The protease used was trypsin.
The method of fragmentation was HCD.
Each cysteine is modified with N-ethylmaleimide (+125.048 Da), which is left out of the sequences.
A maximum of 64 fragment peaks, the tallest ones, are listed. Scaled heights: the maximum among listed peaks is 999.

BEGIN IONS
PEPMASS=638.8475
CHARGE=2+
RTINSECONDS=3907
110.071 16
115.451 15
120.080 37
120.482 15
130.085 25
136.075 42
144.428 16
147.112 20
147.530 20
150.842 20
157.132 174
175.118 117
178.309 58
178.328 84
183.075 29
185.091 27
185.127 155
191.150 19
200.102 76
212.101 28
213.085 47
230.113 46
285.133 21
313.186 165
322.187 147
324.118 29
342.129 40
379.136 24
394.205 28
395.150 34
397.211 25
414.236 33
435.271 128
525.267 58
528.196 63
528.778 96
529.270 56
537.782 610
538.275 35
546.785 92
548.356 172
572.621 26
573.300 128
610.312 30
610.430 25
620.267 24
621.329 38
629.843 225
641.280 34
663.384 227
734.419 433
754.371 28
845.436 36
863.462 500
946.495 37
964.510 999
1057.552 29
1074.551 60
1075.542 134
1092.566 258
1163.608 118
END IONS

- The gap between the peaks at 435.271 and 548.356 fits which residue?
  The residue matching the gap of 113.085 is leucine or isoleucine (L/I), residue mass 113.084.

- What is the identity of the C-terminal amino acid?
  That is arginine (R).

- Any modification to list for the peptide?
  No.

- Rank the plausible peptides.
  LAQTEADLLFR
Conf.: high

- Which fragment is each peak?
  - 175.12: y1
- 322.19: y2
- 435.27: y3
- 548.36: y4
- 663.38: y5
- 734.42: y6
- 863.46: y7
- 964.51: y8
- 1092.57: y9
- 546.79: y9(2+)
- 1163.61: y10
- 185.13: b2
- 313.19: b3
- 414.24: b4
- 946.50: y8-H2O
- 1074.55: y9-H2O
- 1075.54: y9-NH3
- 537.78: y9-H2O(2+)
- 538.28: y9-NH3(2+)
- 573.30: y10-H2O(2+)
- 397.21: b4-NH3
- 525.27: b5-H2O
- 157.13: a2
- 629.84: parent-H2O(2+)
- 200.10: internal AQ
- 212.10: internal QT-H2O
- 230.11: internal QT
- 120.08: immonium F

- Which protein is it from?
  RHTO0S01e15434g1_1 (RHTO0S_01e15434g, A0A061AG94, Rhodotorula toruloides), residues 889 to 899 (not unique: other genes encoding it, 1).

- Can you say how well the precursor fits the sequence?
  Theory gives m/z 638.8484; the error is then -1.5 ppm.

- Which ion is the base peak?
  That's y8 at m/z 964.510, in other words the last 8 residues (TEADLLFR), charge 1+.

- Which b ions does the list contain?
  b2, b3 and b4.